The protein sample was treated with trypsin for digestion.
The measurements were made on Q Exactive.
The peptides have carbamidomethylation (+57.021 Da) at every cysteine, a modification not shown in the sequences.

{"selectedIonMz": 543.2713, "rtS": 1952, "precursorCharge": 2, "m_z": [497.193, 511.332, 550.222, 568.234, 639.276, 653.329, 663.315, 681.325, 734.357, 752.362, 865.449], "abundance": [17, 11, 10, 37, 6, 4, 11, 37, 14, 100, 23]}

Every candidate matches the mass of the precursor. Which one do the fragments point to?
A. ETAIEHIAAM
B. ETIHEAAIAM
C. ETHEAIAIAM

C
Matched b and y ions by option: 2 for A, 3 for B and 5 for C.

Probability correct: 99%
Matched peaks: 752.362 (b_7), 568.234 (b_5), 681.325 (b_6), 865.449 (b_8), 497.193 (b_4), 734.357 (b_7-H2O), 663.315 (b_6-H2O), 550.222 (b_5-H2O), 653.329 (a_6)